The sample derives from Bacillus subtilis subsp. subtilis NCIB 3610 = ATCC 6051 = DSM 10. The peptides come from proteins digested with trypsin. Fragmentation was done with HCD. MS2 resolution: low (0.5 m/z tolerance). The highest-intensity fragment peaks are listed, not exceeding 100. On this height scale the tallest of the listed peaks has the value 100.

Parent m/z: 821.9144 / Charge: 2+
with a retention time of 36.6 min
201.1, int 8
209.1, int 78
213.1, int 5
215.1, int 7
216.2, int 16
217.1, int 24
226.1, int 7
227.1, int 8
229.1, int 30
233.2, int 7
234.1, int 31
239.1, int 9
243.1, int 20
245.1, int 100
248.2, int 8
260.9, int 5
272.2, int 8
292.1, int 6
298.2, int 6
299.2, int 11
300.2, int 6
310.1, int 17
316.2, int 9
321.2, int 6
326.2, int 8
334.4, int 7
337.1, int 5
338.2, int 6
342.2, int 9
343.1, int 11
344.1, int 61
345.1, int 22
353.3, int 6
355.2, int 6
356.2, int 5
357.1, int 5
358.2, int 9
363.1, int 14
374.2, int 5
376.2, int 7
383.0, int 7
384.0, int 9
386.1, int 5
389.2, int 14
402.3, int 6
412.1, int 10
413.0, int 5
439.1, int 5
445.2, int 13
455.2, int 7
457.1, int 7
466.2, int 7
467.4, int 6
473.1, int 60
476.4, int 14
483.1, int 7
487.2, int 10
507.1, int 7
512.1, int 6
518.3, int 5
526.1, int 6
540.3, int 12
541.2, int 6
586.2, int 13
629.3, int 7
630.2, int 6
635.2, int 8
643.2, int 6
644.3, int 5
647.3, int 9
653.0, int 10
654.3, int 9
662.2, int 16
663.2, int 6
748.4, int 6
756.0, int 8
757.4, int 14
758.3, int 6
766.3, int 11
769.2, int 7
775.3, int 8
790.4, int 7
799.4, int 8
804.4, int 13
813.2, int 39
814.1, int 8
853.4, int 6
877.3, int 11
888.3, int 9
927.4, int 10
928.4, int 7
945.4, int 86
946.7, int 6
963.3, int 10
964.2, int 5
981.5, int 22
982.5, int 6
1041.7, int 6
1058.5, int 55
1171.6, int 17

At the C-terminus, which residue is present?
Lysine, i.e. K.

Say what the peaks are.
y2 +SK 234.1
y3 +E 363.1
y4 +L 476.4
y5 +W 662.2
y6 +Q 790.4
y7 +S 877.3
b2 +AH 209.1
b3 +T 310.1
b6 +NTQ 653.0
b7 +L 766.3
b8 +S 853.4
b9 +Q 981.5
y2-NH3 217.1
b3-H2O 292.1
b5-H2O 507.1
b6-H2O 635.2
b7-H2O 748.4
precursor-H2O++ 813.2
y5 iso1 663.2
b9 iso1 982.5

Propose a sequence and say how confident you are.
  AHTNTQLSQWLESK | almost certain, 99%

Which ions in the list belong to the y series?
y2, y3, y4, y5, y6 and y7.

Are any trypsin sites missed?
Zero missed sites.